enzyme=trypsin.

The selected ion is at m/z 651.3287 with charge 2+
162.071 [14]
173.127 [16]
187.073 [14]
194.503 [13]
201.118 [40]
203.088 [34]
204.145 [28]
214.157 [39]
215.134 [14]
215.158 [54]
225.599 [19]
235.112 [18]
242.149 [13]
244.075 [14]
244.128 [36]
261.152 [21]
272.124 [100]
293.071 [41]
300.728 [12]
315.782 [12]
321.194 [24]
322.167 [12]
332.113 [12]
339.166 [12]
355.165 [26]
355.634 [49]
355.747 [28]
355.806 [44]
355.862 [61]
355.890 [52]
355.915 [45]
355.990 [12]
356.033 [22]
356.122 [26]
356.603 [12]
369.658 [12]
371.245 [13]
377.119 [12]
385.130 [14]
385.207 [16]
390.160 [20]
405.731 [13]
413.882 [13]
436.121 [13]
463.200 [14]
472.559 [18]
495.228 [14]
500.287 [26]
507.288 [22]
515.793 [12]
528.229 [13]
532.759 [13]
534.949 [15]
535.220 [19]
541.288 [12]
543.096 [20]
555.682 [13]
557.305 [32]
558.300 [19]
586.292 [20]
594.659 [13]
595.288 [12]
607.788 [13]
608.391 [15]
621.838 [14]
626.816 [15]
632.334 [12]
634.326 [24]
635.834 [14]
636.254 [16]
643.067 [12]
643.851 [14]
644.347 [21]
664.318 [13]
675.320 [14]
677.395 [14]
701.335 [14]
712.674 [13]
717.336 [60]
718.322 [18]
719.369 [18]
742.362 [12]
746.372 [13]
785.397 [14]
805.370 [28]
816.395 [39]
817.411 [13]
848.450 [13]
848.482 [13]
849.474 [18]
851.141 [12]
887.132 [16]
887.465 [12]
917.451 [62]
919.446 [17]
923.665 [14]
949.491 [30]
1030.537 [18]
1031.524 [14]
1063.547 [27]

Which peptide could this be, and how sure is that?
DGVITVC[Carbamidomethyl]GPLDR 0.99

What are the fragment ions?
244.13 a3; 272.12 b3; 385.21 b4; 500.29 y4; 557.31 y5; 717.34 y6; 917.45 y8; 1030.54 y9